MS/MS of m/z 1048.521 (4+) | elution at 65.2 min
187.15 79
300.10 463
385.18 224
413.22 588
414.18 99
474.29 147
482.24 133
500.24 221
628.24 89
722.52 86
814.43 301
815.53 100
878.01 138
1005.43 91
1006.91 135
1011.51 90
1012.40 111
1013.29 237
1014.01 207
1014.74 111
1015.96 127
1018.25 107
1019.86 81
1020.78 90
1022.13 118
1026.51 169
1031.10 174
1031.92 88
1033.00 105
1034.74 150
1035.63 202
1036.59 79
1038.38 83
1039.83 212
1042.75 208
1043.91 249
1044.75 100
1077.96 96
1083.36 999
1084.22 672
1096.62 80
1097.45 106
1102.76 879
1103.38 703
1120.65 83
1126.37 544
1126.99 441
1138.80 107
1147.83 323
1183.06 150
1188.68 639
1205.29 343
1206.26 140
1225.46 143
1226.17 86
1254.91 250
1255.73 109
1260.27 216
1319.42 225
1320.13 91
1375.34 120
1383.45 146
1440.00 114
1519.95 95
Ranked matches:
1) [+43.0058]-AADISQWAGPLC[+57.0215]LQEVDEPPQHALRVDYAGVTVDELGK (prob. 30%)
Neutral mass: 4190.055 Da
Annotated peaks:
y20++ 1083.36
y30+++ 1102.76
y32+++ 1188.68
y31+++ 1126.37
y3-NH3 300.10
y22++ 1205.29
y21++ 1147.83
y23++ 1254.91
y24++ 1319.42
y34+++ 1260.27
y19++ 1034.74
y25++ 1383.45
y26++ 1440.00
y27++ 1519.95
y20+++ 722.52
y30-H2O+++ 1096.62
y2-NH3 187.15

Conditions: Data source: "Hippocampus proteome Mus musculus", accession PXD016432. The origin of the sample is Mus musculus. Digestion of the proteins employed trypsin. MS instrument: Orbitrap Fusion ETD | fragmentation: HCD. Expect fragment mass errors of up to 0.5 m/z.